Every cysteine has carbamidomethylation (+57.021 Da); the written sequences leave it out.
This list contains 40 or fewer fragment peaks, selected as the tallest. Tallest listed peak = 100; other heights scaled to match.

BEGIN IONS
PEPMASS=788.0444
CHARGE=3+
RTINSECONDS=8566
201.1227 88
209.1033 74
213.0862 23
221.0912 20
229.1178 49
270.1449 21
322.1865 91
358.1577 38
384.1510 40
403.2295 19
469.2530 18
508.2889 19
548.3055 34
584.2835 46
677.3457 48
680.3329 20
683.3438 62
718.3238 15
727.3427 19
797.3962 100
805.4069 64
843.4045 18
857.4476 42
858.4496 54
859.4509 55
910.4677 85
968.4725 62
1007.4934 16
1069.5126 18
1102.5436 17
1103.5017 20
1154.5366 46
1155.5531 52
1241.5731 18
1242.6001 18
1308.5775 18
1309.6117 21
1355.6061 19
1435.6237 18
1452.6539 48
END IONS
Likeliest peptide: AHLFDVNLPDGNTYQESNTVK, 99%
PTMs: none
Formula: C103H156N28O36
Share of listed intensity explained: 63%
Precursor neutral mass: 2361.111 Da
Marked peaks: 797.3962 b7+; 322.1865 b3+; 201.1227 internal TV; 910.4677 b8+; 209.1033 b2+; 805.4069 y7+; 683.3438 b6+; 968.4725 y8+; 677.3457 y6+; 1452.6539 y13+; 584.2835 b5+; 384.1510 internal PDGN; 548.3055 y5+; 213.0862 internal PD; 1355.6061 y12+; 469.2530 b4+; 1069.5126 y9+; 1435.6237 y13-NH3+; 843.4045 b15++; 718.3238 y13-NH3++

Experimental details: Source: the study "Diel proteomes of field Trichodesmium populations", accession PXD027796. Proteins were cut into peptides with trypsin. Measurements were performed with Q Exactive HF as the instrument.